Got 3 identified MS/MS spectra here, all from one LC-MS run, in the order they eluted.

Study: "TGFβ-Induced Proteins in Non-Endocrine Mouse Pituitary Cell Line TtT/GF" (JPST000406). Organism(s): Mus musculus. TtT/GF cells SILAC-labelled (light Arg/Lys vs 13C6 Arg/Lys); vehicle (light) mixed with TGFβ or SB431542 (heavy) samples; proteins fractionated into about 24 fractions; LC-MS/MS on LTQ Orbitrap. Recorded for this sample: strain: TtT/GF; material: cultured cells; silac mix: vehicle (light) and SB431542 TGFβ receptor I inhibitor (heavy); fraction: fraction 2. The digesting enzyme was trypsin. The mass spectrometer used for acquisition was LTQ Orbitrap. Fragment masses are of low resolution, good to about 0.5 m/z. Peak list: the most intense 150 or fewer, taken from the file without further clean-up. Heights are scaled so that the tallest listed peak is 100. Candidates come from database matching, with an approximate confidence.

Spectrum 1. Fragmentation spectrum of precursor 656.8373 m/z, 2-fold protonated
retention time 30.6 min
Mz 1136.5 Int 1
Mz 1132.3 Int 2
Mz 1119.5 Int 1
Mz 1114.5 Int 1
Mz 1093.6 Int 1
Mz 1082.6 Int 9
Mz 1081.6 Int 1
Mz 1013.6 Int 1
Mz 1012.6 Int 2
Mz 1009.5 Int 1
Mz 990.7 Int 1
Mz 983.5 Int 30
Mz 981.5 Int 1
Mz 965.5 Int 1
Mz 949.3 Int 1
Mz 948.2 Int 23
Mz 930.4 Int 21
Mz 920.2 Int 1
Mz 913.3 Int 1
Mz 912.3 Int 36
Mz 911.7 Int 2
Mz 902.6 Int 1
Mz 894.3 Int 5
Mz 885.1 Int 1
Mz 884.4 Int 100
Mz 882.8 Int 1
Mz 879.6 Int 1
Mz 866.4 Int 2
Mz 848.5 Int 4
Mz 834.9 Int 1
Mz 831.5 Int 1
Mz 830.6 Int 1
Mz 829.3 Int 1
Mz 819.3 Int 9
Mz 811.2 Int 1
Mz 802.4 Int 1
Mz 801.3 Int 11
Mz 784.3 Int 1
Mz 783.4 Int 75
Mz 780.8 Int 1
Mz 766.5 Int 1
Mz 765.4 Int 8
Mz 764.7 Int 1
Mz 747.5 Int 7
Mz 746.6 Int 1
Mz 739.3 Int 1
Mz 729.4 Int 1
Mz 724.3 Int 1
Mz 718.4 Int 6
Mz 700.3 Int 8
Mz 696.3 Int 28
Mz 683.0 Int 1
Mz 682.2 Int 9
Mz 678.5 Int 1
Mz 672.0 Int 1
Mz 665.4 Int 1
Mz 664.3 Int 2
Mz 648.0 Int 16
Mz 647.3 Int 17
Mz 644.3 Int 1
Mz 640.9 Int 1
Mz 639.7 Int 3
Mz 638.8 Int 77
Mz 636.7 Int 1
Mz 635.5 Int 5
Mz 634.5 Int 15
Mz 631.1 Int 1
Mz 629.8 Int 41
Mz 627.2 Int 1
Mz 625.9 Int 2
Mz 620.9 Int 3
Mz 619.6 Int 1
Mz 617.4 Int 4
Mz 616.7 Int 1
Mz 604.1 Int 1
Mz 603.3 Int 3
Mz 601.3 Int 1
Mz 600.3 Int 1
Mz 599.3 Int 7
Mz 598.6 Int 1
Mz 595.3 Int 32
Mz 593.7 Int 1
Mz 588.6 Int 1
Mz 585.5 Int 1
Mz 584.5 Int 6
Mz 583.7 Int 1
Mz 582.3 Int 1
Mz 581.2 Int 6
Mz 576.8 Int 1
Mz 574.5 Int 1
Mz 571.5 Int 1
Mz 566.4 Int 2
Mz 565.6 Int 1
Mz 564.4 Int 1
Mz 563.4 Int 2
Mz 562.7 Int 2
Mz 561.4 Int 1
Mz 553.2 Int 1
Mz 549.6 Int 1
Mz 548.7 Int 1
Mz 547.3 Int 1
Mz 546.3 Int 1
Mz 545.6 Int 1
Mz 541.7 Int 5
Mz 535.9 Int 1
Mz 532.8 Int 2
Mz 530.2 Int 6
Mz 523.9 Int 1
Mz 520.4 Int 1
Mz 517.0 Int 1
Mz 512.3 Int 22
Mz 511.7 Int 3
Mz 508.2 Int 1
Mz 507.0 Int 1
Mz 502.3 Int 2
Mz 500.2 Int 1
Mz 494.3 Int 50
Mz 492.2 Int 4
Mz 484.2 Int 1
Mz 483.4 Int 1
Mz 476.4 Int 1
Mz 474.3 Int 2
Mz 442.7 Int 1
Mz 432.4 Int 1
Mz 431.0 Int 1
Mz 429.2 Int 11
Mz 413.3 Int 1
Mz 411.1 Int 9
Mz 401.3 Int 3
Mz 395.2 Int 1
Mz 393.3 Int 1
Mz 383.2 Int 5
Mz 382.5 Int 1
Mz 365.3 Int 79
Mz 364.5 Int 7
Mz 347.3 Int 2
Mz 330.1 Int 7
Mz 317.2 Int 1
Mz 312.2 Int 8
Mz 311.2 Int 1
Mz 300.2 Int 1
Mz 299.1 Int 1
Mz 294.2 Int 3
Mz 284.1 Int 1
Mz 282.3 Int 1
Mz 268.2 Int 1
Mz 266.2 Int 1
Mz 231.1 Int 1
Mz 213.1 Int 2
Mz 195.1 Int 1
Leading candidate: ETVVTSTTEPSR[Label:13C(6)], 0.99
Chemical formula: C47[13C]6H91N15O23; Calculated mass: 1311.6614 Da; Backbone bonds with an ion: 8 of 11; Measured neutral mass: 1311.660 Da
Assigned peaks: y8 884.4 | y3 365.3 | y7 783.4 | y4 494.3 | y5 595.3 | y9 983.5 | y6 696.3 | b5-H2O 512.3 | b9-H2O 930.4 | precursor-H2O^2 648.0 | b8-H2O 801.3 | b4 429.2 | b8 819.3 | y10 1082.6 | y7-H2O 765.4 | b3-H2O 312.2 | b7-H2O 700.3 | b3 330.1 | b6-H2O 599.3 | b5 530.2 | b7 718.4 | y7-H2O^2 383.2 | y10^2 541.7 | y9^2 492.2 | b6 617.4 | a4 401.3 | b2-H2O 213.1 | y3-H2O 347.3 | y8-H2O 866.4 | y7 isotope 784.3 | b8-H2O isotope 802.4 | b6-H2O isotope 600.3 | y7-H2O isotope 766.5

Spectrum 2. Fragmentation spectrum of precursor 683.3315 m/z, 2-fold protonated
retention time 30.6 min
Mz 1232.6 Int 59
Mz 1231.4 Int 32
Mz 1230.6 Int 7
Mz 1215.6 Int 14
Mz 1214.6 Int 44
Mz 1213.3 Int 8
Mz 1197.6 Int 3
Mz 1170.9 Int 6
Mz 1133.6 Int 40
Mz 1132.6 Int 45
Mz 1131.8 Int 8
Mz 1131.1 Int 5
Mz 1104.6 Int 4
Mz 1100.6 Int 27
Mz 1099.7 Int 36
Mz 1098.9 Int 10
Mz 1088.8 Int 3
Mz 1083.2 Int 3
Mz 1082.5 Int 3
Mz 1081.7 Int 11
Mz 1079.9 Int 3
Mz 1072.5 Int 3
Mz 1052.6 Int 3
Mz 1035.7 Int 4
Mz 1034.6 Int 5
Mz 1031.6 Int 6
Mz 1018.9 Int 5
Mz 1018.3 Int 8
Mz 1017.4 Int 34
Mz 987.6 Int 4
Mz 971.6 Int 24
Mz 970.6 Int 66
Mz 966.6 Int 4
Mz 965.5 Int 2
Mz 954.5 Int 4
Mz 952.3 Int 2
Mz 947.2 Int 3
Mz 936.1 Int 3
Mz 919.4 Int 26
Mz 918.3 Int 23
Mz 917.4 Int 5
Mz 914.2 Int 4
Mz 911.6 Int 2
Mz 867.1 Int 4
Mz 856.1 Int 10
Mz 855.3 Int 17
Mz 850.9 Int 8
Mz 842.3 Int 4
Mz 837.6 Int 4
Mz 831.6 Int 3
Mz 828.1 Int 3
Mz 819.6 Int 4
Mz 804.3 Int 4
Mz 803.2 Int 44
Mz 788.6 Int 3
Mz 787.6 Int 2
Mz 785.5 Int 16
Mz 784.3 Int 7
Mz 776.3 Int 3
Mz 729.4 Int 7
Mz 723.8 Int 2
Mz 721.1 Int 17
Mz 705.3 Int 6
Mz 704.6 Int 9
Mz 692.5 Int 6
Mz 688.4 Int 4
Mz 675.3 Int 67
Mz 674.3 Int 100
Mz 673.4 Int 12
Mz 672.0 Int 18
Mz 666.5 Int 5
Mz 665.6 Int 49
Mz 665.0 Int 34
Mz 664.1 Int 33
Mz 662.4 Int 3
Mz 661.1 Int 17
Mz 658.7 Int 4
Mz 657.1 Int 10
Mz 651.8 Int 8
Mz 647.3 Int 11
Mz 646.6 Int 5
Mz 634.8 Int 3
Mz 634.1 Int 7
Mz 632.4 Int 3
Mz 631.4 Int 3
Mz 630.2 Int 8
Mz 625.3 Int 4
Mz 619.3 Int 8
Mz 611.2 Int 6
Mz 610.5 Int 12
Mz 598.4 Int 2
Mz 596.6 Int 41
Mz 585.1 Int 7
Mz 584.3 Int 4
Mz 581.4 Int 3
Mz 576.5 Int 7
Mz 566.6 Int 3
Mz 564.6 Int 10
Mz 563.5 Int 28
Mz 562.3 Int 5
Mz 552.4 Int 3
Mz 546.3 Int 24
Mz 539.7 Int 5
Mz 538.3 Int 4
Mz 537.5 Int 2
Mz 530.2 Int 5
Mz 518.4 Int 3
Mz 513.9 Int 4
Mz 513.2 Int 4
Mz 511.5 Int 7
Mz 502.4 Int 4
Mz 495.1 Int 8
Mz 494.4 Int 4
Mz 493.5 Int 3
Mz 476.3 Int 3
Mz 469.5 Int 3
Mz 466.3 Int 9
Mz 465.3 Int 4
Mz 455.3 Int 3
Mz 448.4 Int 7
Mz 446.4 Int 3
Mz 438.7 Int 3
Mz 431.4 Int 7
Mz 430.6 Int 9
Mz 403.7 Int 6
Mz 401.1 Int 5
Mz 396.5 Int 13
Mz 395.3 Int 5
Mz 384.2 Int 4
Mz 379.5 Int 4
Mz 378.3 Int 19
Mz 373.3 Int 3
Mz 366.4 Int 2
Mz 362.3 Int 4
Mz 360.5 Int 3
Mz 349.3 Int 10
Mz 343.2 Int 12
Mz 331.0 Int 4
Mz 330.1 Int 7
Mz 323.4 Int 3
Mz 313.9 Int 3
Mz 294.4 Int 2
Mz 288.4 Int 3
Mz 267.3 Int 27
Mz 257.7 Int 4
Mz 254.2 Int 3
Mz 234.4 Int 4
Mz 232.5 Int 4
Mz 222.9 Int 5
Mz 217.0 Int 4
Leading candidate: K[Label:13C(6)]VDVDEYDENK[Label:13C(6)], 0.99
Chemical formula: C45[13C]12H88N14O24; Calculated mass: 1364.6498 Da; Backbone bonds with an ion: 8 of 10; Measured neutral mass: 1364.648 Da
Assigned peaks: b8 970.6 | y9 1132.6 | y6 803.2 | y9 isotope 1133.6 | b9 1099.7 | y8 1017.4 | y10 1231.4 | b5 563.5 | y2 267.3 | b9 isotope 1100.6 | b5-NH3 546.3 | b8 isotope 971.6 | y7 918.3 | y3-H2O 378.3 | b7 855.3 | y3 396.5 | b3 349.3 | b5 isotope 564.6 | y8 isotope 1018.3 | b4 448.4 | y6 isotope 804.3

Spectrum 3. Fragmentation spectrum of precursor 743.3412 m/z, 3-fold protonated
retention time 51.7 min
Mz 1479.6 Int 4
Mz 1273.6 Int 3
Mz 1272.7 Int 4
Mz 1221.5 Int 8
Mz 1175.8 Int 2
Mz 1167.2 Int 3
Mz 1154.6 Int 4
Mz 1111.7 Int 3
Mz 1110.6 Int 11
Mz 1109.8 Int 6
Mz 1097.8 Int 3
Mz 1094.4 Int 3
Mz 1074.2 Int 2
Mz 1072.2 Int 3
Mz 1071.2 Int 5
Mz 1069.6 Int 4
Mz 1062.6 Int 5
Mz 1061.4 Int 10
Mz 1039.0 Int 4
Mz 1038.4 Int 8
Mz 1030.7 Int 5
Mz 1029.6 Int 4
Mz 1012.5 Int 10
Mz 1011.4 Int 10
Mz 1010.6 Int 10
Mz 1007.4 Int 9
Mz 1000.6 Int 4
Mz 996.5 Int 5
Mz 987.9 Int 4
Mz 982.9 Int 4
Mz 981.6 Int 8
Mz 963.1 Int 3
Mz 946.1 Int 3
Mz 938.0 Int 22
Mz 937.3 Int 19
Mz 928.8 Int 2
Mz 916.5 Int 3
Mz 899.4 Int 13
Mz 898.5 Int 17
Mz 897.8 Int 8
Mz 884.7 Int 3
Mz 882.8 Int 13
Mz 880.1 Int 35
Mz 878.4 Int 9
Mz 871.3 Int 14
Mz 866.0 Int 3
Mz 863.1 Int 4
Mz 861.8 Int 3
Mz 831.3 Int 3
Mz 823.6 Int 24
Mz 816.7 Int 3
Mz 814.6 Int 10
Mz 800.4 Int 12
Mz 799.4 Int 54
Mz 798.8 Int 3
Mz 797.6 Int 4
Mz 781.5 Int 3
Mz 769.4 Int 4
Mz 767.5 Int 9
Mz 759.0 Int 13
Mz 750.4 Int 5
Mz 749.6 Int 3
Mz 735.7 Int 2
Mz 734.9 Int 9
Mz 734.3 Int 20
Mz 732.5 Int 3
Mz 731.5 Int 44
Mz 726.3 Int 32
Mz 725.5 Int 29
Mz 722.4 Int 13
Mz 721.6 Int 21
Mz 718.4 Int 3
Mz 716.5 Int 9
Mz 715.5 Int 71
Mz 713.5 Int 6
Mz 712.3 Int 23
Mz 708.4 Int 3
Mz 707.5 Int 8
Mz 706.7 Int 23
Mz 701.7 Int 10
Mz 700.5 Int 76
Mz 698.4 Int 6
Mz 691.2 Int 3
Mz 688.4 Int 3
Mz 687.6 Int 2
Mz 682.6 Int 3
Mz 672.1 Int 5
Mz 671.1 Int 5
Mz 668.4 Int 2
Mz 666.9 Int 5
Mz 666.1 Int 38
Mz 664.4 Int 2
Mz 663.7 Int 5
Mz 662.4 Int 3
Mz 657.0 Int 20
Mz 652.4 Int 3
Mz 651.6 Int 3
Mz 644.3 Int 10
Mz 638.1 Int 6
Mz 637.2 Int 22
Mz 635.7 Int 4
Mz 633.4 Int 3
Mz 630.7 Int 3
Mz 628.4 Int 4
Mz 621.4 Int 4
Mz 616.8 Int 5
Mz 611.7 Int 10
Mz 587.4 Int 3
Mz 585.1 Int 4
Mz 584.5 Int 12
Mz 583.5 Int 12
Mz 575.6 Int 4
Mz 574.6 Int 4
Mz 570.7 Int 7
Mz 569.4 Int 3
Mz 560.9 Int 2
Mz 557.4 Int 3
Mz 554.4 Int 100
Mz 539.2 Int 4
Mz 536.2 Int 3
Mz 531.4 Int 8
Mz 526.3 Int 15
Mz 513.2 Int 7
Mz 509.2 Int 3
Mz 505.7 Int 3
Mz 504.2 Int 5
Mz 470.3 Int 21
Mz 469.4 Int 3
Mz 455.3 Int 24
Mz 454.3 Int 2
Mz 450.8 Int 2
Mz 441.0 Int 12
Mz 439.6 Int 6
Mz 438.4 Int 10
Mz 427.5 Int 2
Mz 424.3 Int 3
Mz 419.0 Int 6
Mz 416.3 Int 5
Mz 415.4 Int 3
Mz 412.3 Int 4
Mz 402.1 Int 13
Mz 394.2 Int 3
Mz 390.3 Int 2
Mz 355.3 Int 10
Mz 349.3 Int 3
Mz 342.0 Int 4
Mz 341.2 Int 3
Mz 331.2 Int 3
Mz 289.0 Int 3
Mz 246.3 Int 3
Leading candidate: VHTPSGAVEEC[Carbamidomethyl]YVSELDSDK[Label:13C(6)], 0.99
Chemical formula: C87[13C]6H144N24O37S; Calculated mass: 2227.0046 Da; Backbone bonds with an ion: 11 of 19; Measured neutral mass: 2227.002 Da
Assigned peaks: b13^2 715.5 | y7 799.4 | b8-H2O or y12-H2O^2 731.5 | b12^2 666.1 | b16^2 880.1 | b15^2 823.6 | b13-H2O^2 706.7 | y6 712.3 | y4 470.3 | b12-H2O^2 657.0 | y8 898.5 | y8 isotope 899.4 | b14^2 759.0 | b11^2 584.5 | y5 583.5 | y7 isotope 800.4 | y3 355.3 | b15-H2O^2 814.6 | y9 1061.4 | y10^2 611.7 | b10 1007.4 | b9 878.4 | y16^2 897.8 | y10 1221.5 | y9 isotope 1062.6 | y12 1479.6